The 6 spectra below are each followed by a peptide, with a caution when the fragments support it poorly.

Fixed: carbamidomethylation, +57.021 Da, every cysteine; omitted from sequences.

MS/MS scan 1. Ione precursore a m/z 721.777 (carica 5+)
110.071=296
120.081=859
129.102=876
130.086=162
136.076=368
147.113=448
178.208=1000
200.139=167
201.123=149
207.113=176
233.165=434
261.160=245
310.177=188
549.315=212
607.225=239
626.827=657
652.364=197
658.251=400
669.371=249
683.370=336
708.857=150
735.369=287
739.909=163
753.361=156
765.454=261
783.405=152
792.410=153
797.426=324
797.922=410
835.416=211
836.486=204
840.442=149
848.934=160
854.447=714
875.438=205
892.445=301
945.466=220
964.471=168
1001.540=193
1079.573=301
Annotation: none made
Possible identities: no peptide assigned

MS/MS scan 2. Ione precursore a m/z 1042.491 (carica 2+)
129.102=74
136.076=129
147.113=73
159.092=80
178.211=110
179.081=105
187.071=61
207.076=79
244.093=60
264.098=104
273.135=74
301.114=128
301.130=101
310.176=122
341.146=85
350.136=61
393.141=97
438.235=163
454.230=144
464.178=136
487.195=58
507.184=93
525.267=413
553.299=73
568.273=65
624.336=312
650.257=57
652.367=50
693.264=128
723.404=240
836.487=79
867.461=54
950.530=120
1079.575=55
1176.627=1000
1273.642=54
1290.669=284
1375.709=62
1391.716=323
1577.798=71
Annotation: 129.102 y1-H2O, 136.076 Imm-Y, 147.113 y1, 159.092 Imm-W, 187.071 internal GE, 244.093 internal EN, 310.176 y2, 341.146 internal NPE, 438.235 y4, 454.230 internal PENI, 525.267 y5, 553.299 internal PENIV, 624.336 y6, 652.367 internal PENIVV, 723.404 y7, 836.487 y8, 950.530 y9, 1079.575 y10, 1176.627 y11, 1273.642 y12-NH3, 1290.669 y12, 1391.716 y13, 1577.798 y14
Possible identities: {"(ac)-YGEN(deam)WTNPENIVVSGAYK": "60%", "(ac)-YGENWTNPENIVVSGAYK with an M+1 precursor": "25%"}

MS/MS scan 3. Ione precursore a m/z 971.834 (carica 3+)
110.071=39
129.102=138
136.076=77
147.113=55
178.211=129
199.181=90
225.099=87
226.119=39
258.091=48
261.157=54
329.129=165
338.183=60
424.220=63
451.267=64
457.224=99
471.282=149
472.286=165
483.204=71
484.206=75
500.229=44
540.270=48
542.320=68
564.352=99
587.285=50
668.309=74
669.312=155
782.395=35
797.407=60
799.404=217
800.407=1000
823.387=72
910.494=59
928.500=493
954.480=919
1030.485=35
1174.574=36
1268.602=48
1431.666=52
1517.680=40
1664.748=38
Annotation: none made
Possible identities: none found

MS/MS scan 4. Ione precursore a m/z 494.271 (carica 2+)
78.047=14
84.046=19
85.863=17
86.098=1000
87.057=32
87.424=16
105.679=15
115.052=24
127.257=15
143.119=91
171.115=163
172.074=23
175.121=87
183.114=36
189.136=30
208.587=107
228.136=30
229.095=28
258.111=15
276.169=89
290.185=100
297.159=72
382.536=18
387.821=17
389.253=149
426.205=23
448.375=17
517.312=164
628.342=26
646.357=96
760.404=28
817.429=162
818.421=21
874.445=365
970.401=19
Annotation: none made
Possible identities: unassigned

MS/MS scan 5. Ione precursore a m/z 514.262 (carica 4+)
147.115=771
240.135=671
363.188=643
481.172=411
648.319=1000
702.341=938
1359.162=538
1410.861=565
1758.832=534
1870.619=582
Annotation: none made
Possible identities: no peptide assigned

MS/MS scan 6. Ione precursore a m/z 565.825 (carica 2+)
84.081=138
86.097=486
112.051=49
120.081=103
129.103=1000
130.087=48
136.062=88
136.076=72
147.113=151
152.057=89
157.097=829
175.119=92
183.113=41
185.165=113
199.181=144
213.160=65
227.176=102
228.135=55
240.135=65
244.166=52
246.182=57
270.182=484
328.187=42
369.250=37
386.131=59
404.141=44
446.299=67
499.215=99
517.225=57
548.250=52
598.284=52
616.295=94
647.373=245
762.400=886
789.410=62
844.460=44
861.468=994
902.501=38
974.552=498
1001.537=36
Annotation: 84.081 Imm-K-NH3, 86.097 Imm-L/I, 129.103 y1-H2O, 130.087 y1-NH3, 147.113 y1, 185.165 internal LV-CO, 213.160 internal LV, 246.182 y2, 328.187 internal LVD, 404.141 internal DSNS, 446.299 y4, 647.373 y6, 762.400 y7, 861.468 y8, 974.552 y9
Possible identities: {"(ac)-ILVDSNSLVK with an M+1 precursor": "90%"}
Share of listed intensity explained: 63% | Order not fixed by the main ion series: S5-N6, S7-L8

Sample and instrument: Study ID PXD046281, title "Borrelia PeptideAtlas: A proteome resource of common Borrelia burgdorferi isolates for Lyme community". The origin of the sample is Borreliella burgdorferi.